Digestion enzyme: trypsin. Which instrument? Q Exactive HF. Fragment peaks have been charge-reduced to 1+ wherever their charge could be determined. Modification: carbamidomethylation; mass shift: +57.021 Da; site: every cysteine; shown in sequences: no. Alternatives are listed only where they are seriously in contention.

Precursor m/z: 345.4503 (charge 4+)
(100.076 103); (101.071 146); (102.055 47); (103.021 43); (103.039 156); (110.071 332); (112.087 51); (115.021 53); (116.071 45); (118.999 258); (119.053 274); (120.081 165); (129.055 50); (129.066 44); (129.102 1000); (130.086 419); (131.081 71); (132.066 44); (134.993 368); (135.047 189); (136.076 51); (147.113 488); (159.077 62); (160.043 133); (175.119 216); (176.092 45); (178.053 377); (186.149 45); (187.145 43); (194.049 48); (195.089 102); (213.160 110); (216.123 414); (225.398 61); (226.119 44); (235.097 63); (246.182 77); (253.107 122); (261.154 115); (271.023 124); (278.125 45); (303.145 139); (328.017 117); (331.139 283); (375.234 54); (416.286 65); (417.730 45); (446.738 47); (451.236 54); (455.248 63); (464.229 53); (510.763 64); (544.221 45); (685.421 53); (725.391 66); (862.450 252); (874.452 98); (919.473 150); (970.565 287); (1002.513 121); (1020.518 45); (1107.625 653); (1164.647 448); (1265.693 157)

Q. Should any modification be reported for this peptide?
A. The answer is no.

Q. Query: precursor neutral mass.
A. M = (m/z − 1.00728) × 4 = 1377.772 Da.

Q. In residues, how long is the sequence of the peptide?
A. 12 amino acid residues.

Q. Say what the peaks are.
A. 147.113 is y1, 246.182 is y2, 685.421 is y6, 970.565 is y8, 1107.625 is y9, 1164.647 is y10, 1265.693 is y11, 129.102 is y1-H2O, 130.086 is y1-NH3, 187.145 is a2, 101.071 is imm(Q), 102.055 is imm(E), 110.071 is imm(H), 112.087 is imm(R-NH3)

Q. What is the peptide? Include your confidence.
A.
1) LTGHERPLTQVK	secure

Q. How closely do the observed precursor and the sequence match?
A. Expected m/z 345.4505; deviation -0.5 ppm.

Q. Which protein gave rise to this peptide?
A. Eukaryotic translation initiation factor 3 subunit I (TIF34, P40217, Saccharomyces cerevisiae), residues 6 to 17.

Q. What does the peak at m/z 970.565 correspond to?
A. Peak at m/z 970.565, assigned y8: the last 8 residues (ERPLTQVK), charge 1+.